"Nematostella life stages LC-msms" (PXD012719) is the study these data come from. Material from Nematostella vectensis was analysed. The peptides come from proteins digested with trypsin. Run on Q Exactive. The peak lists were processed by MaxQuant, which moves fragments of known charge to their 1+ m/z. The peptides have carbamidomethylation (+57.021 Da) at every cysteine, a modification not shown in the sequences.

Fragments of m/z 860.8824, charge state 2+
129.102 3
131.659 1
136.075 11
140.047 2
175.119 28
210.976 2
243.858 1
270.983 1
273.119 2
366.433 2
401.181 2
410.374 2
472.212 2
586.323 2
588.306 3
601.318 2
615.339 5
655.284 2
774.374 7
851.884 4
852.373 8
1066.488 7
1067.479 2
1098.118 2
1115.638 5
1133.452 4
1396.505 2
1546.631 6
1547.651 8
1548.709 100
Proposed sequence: GDYYRYEGEVAGADR 90%
PTMs: none
Chemical formula: C74H105N21O27
Calculated mass: 1719.7489 Da
Bond coverage: 5 of 14
Source protein: 14-3-3 domain-containing protein (NEMVEDRAFT_v1g184113, A7S0E0)
Taxon: Nematostella vectensis
Neutral mass: 1719.750 Da
Peak annotations: 136.075 immonium Y, 175.119 y1, 273.119 y2-NH3, 401.181 y4-NH3, 472.212 y5-NH3, 588.306 y6, 655.284 b5, 774.374 y8, 851.884 prec-H2O++, 852.373 prec-NH3++, 1066.488 y10, 1133.452 b9, 1546.631 b14, 1548.709 y13